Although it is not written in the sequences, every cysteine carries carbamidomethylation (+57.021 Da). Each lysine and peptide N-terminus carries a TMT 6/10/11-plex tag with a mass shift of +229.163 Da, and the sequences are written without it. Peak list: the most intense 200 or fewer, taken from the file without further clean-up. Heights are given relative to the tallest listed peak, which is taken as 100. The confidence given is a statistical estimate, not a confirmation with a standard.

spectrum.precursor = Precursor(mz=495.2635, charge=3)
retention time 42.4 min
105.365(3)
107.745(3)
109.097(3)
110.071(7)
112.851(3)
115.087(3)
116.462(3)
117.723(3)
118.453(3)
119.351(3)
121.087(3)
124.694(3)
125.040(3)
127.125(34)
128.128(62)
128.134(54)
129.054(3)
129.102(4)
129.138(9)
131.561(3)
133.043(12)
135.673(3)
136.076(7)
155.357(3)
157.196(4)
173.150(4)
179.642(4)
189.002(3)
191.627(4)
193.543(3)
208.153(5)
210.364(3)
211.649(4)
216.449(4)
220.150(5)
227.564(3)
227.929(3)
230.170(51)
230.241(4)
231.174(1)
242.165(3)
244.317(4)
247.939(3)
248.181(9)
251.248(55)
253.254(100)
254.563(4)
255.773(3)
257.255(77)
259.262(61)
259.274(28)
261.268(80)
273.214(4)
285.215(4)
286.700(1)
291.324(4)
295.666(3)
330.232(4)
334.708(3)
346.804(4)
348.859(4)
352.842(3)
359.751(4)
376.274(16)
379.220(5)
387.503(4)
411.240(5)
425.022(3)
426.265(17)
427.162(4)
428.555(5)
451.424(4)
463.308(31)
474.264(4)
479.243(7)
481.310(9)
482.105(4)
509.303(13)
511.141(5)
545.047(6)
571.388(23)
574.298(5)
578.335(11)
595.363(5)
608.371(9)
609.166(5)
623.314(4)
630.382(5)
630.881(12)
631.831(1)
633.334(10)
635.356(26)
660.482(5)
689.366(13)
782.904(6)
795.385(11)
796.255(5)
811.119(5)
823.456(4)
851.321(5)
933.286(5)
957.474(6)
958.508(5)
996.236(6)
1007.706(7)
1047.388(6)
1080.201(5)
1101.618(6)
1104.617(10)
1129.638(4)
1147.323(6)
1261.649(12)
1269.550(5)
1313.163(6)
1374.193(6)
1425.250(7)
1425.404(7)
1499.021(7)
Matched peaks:
376.274,y1 +K
463.308,y2 +S
578.335,y3 +D
635.356,y4 +G
795.385,y5 +C
295.666,b3^2 +RGM[Oxidation]
426.265,b2-NH3
957.474,b7-CH4SO
133.043,immonium C(cam)
230.170,intact tag
127.125,tag reporter
128.128,tag reporter
128.134,tag reporter
129.138,tag reporter
231.174,intact tag+i
Matches:
#1 RGM[Oxidation]VCGDSK [90%]
Precursor error: -0.1 ppm; Matched intensity: 28%; Backbone bonds with an ion: 6 of 8; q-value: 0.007; Taxon: Mytilus galloprovincialis; Measured neutral mass: 1482.769 Da

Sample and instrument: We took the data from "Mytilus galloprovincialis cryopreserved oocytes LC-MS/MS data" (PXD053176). The sample derives from Mytilus galloprovincialis. Conditions of this sample: material: oocytes; multiplexed conditions: seawater control, DMSO 1.5 M, ethylene glycol 1.5 M, each cryoprotectant with flash freezing or monitored slow freezing; fraction: 5. The digesting enzyme was trypsin. Data acquired on LTQ Orbitrap Elite.